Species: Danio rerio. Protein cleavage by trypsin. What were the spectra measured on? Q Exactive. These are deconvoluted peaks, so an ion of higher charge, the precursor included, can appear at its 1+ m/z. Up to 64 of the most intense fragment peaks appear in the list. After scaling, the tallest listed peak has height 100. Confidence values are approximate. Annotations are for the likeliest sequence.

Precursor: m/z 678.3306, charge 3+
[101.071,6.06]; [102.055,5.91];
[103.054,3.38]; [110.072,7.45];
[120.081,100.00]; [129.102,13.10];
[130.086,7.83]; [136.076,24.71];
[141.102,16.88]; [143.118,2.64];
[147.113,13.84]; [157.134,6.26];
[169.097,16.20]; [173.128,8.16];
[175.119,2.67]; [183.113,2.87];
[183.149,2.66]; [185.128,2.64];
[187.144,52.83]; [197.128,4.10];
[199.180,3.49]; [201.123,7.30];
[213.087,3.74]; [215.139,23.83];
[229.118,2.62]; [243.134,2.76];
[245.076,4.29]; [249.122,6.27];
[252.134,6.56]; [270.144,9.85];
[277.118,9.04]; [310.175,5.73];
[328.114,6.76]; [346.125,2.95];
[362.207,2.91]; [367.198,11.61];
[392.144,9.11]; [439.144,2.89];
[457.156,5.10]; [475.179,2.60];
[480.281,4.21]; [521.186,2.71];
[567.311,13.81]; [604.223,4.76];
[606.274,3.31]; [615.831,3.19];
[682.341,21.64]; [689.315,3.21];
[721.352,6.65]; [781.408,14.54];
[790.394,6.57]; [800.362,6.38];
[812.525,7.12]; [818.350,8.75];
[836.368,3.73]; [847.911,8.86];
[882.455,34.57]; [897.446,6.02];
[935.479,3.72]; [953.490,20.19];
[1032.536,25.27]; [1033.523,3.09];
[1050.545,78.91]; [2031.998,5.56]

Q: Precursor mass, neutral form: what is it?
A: With 1.00728 as the proton mass, (m/z − 1.00728) × 3 = 2031.970 Da.

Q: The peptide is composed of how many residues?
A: It contains 18 residues.

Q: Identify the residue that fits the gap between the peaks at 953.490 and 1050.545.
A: The gap equals 97.055 and corresponds to proline (P), which has a residue mass of 97.053.

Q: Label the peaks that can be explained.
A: 147.113 y1; 310.175 y2; 367.198 y3; 480.281 y4; 567.311 y5; 682.341 y6; 781.408 y7; 882.455 y8; 953.490 y9; 1050.545 y10; 215.139 b2; 362.207 b3; 606.274 b5; 836.368 b7; 129.102 y1-H2O; 130.086 y1-NH3; 935.479 y9-H2O; 1032.536 y10-H2O; 1033.523 y10-NH3; 197.128 b2-H2O; 818.350 b7-H2O; 187.144 a2; 141.102 internal PA-CO; 169.097 internal PA; 173.128 internal TV-CO; 183.113 internal TV-H2O; 201.123 internal TV; 245.076 internal ED; 249.122 internal TF; 252.134 internal PAT-H2O; 270.144 internal PAT; 277.118 internal FE; 328.114 internal DET-H2O; 346.125 internal DET; 392.144 internal FED; 521.186 internal FEDE; 102.055 immonium E; 120.081 immonium F; 136.076 immonium Y

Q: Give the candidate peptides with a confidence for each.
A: TLFEDETFPATVDSLGYK (confident)

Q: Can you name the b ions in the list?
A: b2, b3, b5 and b7.

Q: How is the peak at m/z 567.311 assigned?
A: For m/z 567.311, the assignment is y5: the last 5 residues (SLGYK), charge 1+.

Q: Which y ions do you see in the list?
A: y1, y2, y3, y4, y5, y6, y7, y8, y9 and y10.

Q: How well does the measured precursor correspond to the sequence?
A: By calculation the m/z is 678.3298, which means an error of +1.1 ppm.